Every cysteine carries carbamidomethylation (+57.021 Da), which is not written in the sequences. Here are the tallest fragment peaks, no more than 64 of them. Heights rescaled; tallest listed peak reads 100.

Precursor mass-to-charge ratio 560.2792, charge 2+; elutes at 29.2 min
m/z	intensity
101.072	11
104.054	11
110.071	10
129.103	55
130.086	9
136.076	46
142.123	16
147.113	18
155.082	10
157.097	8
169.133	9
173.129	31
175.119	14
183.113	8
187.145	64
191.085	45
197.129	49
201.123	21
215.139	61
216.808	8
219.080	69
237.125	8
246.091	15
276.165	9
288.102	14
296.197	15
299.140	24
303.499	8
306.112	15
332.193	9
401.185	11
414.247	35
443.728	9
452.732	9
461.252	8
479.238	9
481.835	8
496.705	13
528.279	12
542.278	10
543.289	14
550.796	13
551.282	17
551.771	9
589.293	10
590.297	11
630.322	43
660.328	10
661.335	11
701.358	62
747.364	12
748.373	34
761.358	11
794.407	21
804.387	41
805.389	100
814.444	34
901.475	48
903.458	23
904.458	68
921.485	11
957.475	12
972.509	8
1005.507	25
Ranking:
  M[Oxidation]ASLASEPAAR, probability 99%
Modifications: oxidation on M1
Mass error: +4.3 ppm
Cleavages seen: 8 of 10
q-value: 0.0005
Source protein: 5-methyltetrahydropteroyltriglutamate--homocysteine methyltransferase (metE, A0ABT6TE41)
Stretches of unproven order: P8-A10
Fragment matches: y1 = 175.12 | y4 = 414.25 | y5 = 543.29 | y6 = 630.32 | y7 = 701.36 | y8 = 814.44 | y9 = 901.48 | y10 = 972.51 | b2 = 219.08 | b3 = 306.11 | b2-CH4SO = 155.08 | b3-H2O = 288.10 | b4-H2O = 401.19 | a2 = 191.09 | precursor-CH4SO^2+ = 528.28 | M immonium = 104.05
Looks chimeric with: ITVGSAEQNAK [z=2] - y1 = 147.11 | b2 = 215.14 | y3 = 332.19 | y5 = 589.29 | y6 = 660.33 | y7 = 747.36 | y8 = 804.39 | y9 = 903.46

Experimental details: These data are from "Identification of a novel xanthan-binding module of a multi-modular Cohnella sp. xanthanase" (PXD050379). Sample from Cohnella sp. A xanthan-degrading Cohnella sp. isolate from spoiled food thickener was grown on LB, glucose mineral medium or xanthan mineral medium. Culture supernatant secretomes (three biological replicates per medium) were compared by label-free proteomics to find xanthan-induced enzymes, leading to the xanthanase CspXan9 and its novel CBM66 xanthan-binding module. Sample conditions: strain: 56 VKM B-36720; genome: JAZDQE000000000; material: culture supernatant (secretome); extract: in-gel tryptic digest. enzyme=trypsin. Precursors were fragmented using HCD; instrument: Q Exactive HF.